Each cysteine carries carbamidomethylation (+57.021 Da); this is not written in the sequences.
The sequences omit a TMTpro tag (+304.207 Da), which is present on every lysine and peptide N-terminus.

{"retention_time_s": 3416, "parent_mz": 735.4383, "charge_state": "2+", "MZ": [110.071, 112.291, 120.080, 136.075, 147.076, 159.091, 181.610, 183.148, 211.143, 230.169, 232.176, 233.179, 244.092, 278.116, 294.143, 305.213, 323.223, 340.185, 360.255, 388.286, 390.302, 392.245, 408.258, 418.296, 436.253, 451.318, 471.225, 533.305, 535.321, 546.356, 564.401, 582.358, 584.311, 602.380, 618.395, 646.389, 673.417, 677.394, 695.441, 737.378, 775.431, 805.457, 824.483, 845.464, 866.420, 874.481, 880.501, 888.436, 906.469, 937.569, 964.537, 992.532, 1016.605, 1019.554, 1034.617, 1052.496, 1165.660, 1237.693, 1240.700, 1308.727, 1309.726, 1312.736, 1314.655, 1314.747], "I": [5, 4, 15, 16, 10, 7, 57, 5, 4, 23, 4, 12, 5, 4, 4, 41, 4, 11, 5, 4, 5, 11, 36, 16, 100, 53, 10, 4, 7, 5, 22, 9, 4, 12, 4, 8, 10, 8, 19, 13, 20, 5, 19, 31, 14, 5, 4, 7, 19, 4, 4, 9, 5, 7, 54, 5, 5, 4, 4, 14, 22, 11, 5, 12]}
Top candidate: MPLEMLK (prob. 0.99)
PTMs: only the fixed ones
Chemical formula: C54[13C]14H118N10[15N]4O16S2
Share of listed intensity explained: 51%
Backbone bonds with an ion: 6 of 6
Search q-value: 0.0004
Source protein: Polyphosphoinositide phosphatase (FIG4, Q92562)
Species: Homo sapiens
Order not shown by the fragments: none
Peak identities:
mz,ion
436.253,b1
1034.617,y6
451.318,y1
305.213,tag ion
408.258,a1
564.401,y2
775.431,b4
695.441,y3
906.469,b5
824.483,y4
340.185,int PLE
471.225,int PLEM
646.389,b3
1019.554,b6
183.148,int PL-28
1016.605,y6-18
211.143,int PL
618.395,a3
937.569,y5
533.305,b2
584.311,int PLEML

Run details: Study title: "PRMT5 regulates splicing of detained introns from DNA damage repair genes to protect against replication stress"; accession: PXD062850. Sample source (organism): Homo sapiens. Proteolysis was carried out with trypsin. MS instrument: Orbitrap Eclipse | fragmentation: HCD.